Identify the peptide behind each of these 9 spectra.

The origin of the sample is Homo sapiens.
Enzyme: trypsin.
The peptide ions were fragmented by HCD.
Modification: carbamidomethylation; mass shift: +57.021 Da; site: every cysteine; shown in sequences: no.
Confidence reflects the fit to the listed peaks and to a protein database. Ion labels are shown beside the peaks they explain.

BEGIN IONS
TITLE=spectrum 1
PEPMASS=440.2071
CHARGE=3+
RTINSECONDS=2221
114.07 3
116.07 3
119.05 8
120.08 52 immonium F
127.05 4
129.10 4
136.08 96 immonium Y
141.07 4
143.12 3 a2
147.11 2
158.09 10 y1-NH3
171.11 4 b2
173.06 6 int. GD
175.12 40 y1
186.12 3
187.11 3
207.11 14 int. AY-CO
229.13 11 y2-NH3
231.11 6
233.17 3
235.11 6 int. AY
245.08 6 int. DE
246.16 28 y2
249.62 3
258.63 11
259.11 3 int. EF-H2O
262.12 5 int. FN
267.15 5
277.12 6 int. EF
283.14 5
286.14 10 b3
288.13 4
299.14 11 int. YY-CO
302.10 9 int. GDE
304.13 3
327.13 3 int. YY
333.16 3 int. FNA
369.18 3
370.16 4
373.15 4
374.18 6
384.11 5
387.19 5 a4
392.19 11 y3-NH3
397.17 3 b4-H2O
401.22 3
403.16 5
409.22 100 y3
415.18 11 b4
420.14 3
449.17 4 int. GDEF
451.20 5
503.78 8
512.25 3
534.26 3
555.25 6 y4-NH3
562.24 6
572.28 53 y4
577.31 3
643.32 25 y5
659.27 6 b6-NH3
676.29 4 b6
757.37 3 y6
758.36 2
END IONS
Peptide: IGDEFNAYYAR, 0.99
Molecular formula: C60H83N15O19; Theoretical neutral mass: 1317.5990 Da; Mass error: +0.4 ppm; Share of listed intensity explained: 80%; Measured neutral mass: 1317.599 Da

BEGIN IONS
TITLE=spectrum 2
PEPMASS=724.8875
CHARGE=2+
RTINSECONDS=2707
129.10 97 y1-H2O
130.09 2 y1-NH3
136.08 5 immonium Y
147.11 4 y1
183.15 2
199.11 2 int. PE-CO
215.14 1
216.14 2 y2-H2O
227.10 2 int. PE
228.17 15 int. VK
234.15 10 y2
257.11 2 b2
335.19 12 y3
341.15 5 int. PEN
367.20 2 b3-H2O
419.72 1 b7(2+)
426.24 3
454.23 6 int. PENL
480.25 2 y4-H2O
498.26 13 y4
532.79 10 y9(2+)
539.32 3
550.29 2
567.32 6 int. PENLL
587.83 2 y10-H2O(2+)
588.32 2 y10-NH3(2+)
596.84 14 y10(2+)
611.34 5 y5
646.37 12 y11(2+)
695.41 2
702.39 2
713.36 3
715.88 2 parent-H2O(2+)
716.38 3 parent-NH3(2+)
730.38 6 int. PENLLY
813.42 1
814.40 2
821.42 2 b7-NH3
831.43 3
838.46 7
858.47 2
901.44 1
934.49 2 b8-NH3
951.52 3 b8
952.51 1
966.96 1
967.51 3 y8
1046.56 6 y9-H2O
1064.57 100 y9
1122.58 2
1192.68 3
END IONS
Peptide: [Acetyl]-DVKPENLLYTSK, 0.99
Molecular formula: C65H105N15O22; Theoretical neutral mass: 1447.7559 Da; Mass error: +3.2 ppm; Share of listed intensity explained: 90%; Measured neutral mass: 1447.760 Da

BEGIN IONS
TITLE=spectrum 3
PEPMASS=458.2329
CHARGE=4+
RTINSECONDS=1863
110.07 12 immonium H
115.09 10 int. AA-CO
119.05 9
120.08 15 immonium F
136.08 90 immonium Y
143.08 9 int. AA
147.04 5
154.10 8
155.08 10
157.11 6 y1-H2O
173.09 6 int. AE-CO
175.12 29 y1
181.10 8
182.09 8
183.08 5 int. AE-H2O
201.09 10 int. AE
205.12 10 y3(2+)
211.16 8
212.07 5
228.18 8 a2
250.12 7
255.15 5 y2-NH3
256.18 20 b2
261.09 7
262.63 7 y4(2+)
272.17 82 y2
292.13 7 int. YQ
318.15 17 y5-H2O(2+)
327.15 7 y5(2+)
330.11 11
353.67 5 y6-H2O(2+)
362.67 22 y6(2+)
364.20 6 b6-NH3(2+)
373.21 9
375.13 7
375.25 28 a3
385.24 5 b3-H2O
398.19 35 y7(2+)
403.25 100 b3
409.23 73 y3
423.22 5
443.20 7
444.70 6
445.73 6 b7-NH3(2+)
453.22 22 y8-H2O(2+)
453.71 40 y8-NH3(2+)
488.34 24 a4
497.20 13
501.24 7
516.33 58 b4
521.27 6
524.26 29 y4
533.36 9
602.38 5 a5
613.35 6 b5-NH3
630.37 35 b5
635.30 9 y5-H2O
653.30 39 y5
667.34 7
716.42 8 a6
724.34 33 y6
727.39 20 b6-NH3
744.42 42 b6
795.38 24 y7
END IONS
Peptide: RVFLNNYQAAEDHPR, 0.99
Molecular formula: C80H120N26O24; Theoretical neutral mass: 1828.8969 Da; Mass error: +3.1 ppm; Share of listed intensity explained: 86%; Measured neutral mass: 1828.902 Da

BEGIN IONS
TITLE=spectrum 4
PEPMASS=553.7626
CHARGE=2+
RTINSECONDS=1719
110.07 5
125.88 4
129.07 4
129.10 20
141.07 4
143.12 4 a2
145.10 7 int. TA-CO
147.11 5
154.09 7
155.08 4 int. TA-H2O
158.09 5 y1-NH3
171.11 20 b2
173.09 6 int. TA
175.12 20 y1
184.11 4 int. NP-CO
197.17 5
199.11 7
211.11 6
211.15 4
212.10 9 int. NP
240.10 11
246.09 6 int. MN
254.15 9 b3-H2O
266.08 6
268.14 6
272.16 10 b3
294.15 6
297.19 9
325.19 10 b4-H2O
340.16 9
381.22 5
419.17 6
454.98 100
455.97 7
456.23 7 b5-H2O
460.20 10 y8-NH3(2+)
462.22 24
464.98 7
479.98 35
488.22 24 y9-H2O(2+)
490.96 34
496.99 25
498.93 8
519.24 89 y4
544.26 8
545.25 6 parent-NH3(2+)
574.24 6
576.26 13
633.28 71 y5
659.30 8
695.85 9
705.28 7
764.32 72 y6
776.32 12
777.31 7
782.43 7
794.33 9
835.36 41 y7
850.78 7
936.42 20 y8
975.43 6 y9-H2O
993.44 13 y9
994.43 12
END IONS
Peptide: LGTAMNPCSR, 0.99
Molecular formula: C43H75N15O15S2; Theoretical neutral mass: 1105.5008 Da; Mass error: +8.8 ppm; Share of listed intensity explained: 50%; Measured neutral mass: 1105.511 Da

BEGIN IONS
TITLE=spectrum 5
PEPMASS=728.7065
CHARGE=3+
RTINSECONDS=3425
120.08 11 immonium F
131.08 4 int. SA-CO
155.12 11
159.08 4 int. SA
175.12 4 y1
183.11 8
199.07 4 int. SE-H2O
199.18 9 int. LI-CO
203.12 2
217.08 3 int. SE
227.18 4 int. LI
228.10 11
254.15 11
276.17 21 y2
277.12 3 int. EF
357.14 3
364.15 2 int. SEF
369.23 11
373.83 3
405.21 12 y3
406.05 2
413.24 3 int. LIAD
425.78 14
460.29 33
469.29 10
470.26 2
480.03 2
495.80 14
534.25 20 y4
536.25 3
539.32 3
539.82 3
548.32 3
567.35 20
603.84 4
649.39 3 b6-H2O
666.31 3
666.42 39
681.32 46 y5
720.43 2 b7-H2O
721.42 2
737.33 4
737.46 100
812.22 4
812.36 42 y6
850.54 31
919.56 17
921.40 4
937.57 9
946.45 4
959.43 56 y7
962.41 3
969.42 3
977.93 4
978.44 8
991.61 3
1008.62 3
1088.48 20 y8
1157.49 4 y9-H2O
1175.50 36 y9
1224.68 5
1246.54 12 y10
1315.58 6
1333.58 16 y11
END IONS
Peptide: [Acetyl]-LLIADVAISASEFMFEETR, 0.90
Molecular formula: C98H154N22O32S; Theoretical neutral mass: 2183.0820 Da; Mass error: +7.2 ppm; Share of listed intensity explained: 45%; Measured neutral mass: 2183.098 Da

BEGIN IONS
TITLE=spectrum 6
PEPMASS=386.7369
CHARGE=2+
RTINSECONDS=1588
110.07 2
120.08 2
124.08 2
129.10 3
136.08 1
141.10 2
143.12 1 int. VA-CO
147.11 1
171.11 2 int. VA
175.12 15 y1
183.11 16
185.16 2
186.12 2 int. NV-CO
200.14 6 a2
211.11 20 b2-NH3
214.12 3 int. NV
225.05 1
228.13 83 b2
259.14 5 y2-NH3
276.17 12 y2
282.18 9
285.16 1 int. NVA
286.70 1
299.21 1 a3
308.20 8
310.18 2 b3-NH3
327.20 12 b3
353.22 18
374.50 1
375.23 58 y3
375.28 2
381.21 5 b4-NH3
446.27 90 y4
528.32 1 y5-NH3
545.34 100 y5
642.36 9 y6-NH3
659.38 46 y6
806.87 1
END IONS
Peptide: INVAVTR, 0.99
Molecular formula: C33H61N11O10; Theoretical neutral mass: 771.4603 Da; Mass error: -1.3 ppm; Share of listed intensity explained: 87%; Measured neutral mass: 771.459 Da

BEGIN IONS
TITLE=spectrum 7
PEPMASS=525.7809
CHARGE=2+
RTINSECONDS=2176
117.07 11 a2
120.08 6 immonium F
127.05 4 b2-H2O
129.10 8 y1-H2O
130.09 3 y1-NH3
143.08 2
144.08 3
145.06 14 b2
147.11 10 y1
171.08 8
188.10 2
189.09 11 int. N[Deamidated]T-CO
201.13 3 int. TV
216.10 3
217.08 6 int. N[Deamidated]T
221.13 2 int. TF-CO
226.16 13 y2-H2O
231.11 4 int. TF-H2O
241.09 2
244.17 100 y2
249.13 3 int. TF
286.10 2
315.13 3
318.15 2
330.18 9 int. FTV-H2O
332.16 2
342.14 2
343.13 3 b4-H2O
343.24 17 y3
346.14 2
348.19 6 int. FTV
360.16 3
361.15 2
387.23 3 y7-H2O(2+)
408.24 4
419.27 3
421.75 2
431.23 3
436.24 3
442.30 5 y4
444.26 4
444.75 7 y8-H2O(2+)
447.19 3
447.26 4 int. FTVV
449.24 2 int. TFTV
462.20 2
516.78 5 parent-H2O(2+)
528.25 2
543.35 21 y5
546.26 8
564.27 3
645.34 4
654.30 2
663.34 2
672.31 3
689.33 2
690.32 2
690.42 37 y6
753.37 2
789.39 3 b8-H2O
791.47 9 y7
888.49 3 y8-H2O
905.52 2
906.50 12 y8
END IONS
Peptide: GSN[Deamidated]TFTVVPK, 0.85; alternatively GSNTFTVVPK selected as M+1, 0.15
Either deamidation, or the instrument picked a heavier isotope.
Molecular formula: C47H75N11O16; Theoretical neutral mass: 1049.5393 Da; Mass error: +7.5 ppm; Share of listed intensity explained: 79%; Measured neutral mass: 1049.547 Da

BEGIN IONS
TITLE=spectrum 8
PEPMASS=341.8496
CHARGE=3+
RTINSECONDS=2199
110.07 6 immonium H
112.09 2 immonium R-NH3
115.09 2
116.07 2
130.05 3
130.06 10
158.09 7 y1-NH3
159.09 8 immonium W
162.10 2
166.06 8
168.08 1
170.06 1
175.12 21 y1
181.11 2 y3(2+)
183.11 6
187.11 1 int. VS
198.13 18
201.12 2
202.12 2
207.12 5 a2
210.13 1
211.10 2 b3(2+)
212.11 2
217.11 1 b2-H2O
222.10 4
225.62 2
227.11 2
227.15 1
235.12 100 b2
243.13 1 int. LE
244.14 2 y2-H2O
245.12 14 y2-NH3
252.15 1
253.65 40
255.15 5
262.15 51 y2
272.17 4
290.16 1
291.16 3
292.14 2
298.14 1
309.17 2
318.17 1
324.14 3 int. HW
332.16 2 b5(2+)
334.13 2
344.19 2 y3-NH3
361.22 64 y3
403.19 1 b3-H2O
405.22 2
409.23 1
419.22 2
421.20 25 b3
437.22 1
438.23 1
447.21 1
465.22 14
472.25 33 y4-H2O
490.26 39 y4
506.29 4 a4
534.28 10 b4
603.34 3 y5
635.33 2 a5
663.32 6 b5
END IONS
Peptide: PHWLEVSR, 0.99
Molecular formula: C47H70N14O12; Theoretical neutral mass: 1022.5298 Da; Mass error: -2.7 ppm; Share of listed intensity explained: 73%; Measured neutral mass: 1022.527 Da

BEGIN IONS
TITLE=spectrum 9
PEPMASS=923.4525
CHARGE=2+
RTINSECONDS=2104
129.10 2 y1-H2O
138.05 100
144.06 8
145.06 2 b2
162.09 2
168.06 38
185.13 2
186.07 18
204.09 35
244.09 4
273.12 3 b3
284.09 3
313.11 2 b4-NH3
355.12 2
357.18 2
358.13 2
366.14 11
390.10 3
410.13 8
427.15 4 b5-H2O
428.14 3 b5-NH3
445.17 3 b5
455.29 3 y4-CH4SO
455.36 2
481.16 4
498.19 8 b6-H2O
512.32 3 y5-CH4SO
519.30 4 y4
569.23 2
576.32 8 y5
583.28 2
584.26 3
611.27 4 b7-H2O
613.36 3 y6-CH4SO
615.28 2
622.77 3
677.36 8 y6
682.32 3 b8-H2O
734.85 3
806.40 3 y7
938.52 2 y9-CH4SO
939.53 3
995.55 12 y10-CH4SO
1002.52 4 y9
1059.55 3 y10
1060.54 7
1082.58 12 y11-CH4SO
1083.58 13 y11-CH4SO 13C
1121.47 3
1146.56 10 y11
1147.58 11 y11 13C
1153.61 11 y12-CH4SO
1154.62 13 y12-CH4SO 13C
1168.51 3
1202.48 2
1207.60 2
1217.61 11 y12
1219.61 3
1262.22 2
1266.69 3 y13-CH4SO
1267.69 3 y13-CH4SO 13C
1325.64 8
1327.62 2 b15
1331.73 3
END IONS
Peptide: SGQGDALASGPVETGPM[Oxidation]KK, 0.99
Molecular formula: C76H128N22O29S; Theoretical neutral mass: 1844.8938 Da; Mass error: -1.8 ppm; Share of listed intensity explained: 37%; Measured neutral mass: 1844.890 Da